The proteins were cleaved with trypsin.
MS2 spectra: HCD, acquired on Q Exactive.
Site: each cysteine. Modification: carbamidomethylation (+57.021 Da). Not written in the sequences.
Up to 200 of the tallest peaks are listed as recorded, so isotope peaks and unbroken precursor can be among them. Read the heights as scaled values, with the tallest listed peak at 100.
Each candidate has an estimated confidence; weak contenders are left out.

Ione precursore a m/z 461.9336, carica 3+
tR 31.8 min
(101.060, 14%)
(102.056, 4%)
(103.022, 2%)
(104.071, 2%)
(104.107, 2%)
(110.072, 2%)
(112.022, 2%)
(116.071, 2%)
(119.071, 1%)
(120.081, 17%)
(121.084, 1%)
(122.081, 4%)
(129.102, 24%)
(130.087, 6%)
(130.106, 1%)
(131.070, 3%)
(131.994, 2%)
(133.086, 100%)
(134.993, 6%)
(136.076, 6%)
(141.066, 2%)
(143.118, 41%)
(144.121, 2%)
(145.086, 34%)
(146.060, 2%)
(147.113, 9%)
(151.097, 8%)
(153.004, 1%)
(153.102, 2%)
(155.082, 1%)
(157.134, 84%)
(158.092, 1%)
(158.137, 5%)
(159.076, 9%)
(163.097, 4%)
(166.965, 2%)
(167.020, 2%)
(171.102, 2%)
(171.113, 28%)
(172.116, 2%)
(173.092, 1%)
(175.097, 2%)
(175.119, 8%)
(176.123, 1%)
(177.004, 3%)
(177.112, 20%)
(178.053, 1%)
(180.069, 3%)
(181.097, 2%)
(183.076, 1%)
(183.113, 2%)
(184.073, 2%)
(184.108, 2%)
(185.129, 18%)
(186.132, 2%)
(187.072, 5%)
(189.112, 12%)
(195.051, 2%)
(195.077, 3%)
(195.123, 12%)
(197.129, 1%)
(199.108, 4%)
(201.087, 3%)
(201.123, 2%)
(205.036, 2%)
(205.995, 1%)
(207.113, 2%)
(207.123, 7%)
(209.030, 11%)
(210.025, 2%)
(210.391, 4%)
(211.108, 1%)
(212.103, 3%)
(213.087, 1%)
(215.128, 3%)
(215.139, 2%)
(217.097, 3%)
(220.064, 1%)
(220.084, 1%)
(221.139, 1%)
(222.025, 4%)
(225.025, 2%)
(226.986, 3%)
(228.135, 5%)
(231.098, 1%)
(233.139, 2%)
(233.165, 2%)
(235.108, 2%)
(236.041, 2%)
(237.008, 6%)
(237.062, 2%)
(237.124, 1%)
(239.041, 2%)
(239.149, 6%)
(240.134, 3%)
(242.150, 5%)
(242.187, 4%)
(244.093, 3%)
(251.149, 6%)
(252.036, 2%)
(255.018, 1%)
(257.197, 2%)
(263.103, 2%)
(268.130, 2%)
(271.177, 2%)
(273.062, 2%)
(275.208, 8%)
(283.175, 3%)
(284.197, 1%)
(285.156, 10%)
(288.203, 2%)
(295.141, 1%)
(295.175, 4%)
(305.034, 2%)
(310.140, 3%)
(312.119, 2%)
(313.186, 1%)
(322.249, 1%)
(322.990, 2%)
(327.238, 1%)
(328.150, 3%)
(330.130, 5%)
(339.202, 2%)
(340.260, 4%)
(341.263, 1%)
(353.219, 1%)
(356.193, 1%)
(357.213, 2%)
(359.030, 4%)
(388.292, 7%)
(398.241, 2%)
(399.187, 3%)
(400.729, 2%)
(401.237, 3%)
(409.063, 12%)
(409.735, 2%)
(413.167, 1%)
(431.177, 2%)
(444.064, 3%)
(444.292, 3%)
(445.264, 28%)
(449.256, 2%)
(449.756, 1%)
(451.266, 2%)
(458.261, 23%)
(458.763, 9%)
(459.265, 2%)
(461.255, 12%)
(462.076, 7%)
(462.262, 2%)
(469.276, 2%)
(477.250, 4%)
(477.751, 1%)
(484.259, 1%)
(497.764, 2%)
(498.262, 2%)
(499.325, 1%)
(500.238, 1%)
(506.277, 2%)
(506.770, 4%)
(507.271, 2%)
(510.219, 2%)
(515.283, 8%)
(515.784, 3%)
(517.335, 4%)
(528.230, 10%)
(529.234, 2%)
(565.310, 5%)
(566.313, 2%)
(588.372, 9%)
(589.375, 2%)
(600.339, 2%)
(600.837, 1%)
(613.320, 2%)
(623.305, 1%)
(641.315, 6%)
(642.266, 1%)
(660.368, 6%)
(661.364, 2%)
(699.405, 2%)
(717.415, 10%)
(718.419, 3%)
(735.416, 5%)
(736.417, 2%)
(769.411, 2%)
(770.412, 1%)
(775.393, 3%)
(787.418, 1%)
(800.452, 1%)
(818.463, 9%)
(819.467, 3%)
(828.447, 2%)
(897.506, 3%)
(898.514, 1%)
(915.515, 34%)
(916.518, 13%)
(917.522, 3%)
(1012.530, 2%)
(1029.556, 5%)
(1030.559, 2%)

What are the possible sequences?
ALGLNPTEAEIKK - confident, 99%

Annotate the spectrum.
102.06 (E immonium); 129.10 (y1-H2O); 130.09 (y1-NH3); 130.11 (y1-H2O 13C); 147.11 (y1); 157.13 (a2); 158.14 (a2 13C); 185.13 (b2); 186.13 (b2 13C); 242.15 (b3); 257.20 (y2-H2O); 275.21 (y2); 284.20 (internal LGL); 285.16 (internal GLN); 310.14 (internal PTE-H2O); 312.12 (internal EAE-H2O); 328.15 (internal PTE); 330.13 (internal EAE); 388.29 (y3); 398.24 (internal LGLN); 399.19 (internal PTEA); 400.73 (y7-H2O++); 409.74 (y7++); 431.18 (internal TEAE); 449.26 (y8-H2O++); 449.76 (y8-H2O++ 13C); 451.27 (b5-H2O); 458.26 (y8++); 458.76 (y8++ 13C); 459.27 (y8++ 13C2); 469.28 (b5); 499.33 (y4-H2O); 506.28 (y9-H2O++); 506.77 (y9-NH3++); 507.27 (y9-NH3++ 13C); 515.28 (y9++); 515.78 (y9++ 13C); 517.34 (y4); 528.23 (internal PTEAE); 529.23 (internal PTEAE 13C); 588.37 (y5); 589.38 (y5 13C); 600.34 (y11++); 600.84 (y11++ 13C); 641.32 (internal PTEAEI); 699.41 (y6-H2O); 717.42 (y6); 718.42 (y6 13C); 800.45 (y7-H2O); 818.46 (y7); 819.47 (y7 13C); 897.51 (y8-H2O); 898.51 (y8-H2O 13C); 915.52 (y8); 916.52 (y8 13C); 917.52 (y8 13C2); 1012.53 (y9-NH3); 1029.56 (y9); 1030.56 (y9 13C)

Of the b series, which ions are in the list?
b2, b3 and b5.

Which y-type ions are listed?
y1, y2, y3, y4, y5, y6, y7, y8, y9 and y11.

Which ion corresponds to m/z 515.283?
m/z: 515.283 | Ion: y9++ | Description: the last 9 residues (NPTEAEIKK), charge 2+